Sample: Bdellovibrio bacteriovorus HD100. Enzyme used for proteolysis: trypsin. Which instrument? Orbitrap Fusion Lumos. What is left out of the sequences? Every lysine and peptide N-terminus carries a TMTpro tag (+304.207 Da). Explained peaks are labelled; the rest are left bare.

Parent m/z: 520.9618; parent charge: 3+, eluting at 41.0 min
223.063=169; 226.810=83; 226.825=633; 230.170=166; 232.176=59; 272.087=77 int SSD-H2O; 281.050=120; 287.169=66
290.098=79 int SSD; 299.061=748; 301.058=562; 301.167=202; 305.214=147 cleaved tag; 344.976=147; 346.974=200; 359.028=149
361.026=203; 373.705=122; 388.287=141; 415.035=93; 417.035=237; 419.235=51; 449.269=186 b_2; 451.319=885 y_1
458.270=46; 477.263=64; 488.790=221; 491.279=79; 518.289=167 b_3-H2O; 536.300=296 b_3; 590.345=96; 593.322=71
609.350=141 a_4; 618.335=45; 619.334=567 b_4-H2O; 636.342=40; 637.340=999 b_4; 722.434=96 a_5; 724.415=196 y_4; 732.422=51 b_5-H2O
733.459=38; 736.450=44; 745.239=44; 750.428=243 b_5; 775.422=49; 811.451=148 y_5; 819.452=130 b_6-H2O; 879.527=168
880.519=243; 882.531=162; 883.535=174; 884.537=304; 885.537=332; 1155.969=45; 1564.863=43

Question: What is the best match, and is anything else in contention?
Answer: GSSTLSSDAK
Confidence: confident

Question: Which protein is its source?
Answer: OmpA-like domain-containing protein (Bd2244, Q6MKY2), residues 53 to 62.

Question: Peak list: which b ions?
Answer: b2, b3, b4 and b5.

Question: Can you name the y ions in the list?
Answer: y1, y4 and y5.